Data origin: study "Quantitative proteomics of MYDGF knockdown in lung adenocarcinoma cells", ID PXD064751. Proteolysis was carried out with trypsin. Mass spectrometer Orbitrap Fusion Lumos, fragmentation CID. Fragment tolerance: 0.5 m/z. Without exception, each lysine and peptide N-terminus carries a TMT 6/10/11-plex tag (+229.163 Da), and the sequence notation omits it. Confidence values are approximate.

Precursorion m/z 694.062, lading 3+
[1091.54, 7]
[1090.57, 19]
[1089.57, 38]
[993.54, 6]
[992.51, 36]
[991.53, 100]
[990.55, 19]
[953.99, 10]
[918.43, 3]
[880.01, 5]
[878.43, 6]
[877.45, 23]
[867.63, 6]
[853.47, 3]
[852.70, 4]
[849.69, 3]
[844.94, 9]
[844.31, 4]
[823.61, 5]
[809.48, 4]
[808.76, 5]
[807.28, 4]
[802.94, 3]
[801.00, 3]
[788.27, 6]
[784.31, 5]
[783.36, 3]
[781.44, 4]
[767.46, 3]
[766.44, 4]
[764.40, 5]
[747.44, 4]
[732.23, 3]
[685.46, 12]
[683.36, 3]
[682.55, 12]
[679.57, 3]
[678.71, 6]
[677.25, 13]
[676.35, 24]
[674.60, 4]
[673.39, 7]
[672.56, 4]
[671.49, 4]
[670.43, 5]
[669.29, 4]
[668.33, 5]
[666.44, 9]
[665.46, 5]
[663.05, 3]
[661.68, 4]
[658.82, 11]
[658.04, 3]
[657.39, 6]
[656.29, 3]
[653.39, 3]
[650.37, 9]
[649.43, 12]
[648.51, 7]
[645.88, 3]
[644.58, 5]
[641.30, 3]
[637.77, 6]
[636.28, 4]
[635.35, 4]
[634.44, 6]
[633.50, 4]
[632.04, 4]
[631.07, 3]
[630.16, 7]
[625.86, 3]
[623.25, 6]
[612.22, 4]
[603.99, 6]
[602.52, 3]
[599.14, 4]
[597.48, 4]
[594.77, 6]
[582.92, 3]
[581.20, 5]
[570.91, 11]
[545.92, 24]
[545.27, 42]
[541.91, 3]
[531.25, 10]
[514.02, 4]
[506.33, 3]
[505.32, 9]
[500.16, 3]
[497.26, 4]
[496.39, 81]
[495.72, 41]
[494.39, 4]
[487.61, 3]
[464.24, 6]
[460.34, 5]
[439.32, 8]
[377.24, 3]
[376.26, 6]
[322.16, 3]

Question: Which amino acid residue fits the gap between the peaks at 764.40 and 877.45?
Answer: That is a gap of 113.05, so it matches leucine or isoleucine (L/I) (residue mass 113.08).

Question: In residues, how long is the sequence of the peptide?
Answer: It contains 16 residues.

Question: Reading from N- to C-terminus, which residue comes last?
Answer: Arginine, symbol R.

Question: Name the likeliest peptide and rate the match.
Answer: WNYALLVPM[Oxidation]LGLAAFR
Probability: 99%

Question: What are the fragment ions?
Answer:
322.16 y2
464.24 y4
747.44 y7
991.53 y9
496.39 y9^2
545.92 y10^2
658.82 y12^2
764.40 b4
877.45 b5
990.55 b6
1089.57 b7
844.94 b13^2
953.99 b15^2
676.35 b3-NH3
439.32 b5^2 or y8-NH3^2
677.25 b3-NH3 13C
878.43 b5 13C
992.51 y9 13C

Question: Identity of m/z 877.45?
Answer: m/z 877.45 is assigned as b5, that is, the first 5 residues (WNYAL), charge 1+.